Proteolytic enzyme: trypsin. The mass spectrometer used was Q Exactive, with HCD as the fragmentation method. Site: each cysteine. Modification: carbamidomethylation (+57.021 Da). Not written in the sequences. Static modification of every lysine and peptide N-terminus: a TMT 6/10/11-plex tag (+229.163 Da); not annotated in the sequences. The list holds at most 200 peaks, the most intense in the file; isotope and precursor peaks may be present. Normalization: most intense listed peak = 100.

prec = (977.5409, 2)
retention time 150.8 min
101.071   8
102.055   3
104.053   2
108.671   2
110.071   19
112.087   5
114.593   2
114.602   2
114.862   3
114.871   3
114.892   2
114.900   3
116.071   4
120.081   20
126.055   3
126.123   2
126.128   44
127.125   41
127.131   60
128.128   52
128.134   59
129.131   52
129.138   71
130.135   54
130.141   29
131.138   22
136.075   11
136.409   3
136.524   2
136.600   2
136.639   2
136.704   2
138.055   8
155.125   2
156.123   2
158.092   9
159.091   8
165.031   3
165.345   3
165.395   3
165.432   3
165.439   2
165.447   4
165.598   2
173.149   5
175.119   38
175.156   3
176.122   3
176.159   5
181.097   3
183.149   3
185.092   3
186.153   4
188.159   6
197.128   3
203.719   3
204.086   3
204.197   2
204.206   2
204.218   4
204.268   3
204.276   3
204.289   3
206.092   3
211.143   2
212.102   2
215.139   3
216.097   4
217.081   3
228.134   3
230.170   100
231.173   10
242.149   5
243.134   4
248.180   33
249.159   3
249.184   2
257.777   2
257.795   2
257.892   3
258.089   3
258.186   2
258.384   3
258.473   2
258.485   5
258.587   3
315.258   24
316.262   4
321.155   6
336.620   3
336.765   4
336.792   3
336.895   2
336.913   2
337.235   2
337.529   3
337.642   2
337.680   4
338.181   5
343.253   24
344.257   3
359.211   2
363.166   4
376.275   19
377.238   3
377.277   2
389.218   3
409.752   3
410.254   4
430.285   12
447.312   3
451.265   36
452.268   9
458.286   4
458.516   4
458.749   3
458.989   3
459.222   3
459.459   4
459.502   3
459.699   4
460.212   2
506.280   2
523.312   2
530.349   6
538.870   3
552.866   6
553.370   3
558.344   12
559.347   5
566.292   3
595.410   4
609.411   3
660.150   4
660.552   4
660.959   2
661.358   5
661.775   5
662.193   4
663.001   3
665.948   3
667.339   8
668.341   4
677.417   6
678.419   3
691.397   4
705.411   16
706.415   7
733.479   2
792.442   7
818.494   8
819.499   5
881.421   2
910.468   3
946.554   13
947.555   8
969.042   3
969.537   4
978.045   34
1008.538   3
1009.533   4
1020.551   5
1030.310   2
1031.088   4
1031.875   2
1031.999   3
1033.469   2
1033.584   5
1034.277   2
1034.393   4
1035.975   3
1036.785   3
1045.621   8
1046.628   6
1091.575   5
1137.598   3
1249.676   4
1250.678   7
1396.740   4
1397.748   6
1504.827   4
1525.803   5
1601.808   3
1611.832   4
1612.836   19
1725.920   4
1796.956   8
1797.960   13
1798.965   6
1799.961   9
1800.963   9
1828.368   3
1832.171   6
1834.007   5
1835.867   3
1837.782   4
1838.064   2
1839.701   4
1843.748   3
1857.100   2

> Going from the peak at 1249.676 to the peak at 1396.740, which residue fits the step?
That is a gap of 147.064, so it matches phenylalanine (F) (residue mass 147.068).

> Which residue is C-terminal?
That is arginine (R).

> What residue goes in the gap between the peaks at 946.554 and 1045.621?
gap=99.067; residue=valine (V); residue mass=99.068

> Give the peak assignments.
101.07 is imm. Q | 102.06 is imm. E | 112.09 is imm. R-17 | 120.08 is imm. F | 126.12 is tag reporter | 126.13 is tag reporter | 127.13 is tag reporter | 127.13 is tag reporter | 128.13 is tag reporter | 128.13 is tag reporter | 129.13 is tag reporter | 129.14 is tag reporter | 130.14 is tag reporter | 130.14 is tag reporter | 131.14 is tag reporter | 136.08 is imm. Y | 158.09 is y1-17 | 175.12 is y1 | 176.12 is y1 isotope | 230.17 is cleaved tag | 231.17 is cleaved tag isotope | 315.26 is a1 | 316.26 is a1 isotope | 321.16 is y2-17 | 338.18 is y2 | 343.25 is b1 | 344.26 is b1 isotope | 363.17 is int(SQF) | 389.22 is int(QFL) | 430.29 is b2 | 451.27 is y3 | 452.27 is y3 isotope | 530.35 is a3 | 558.34 is b3 | 559.35 is b3 isotope | 566.29 is y4 | 667.34 is y5 | 668.34 is y5 isotope | 677.42 is a4 | 678.42 is a4 isotope | 705.41 is b4 | 706.42 is b4 isotope | 818.49 is b5 | 819.50 is b5 isotope | 946.55 is b6 | 947.56 is b6 isotope | 1008.54 is y8 | 1009.53 is y8 isotope | 1045.62 is b7 | 1046.63 is b7 isotope | 1249.68 is y10 | 1396.74 is y11 | 1397.75 is y11 isotope | 1611.83 is y13

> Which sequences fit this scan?
ISQFLQVLETDLYR
Chance of being right: 0.99
Competing matches: n/a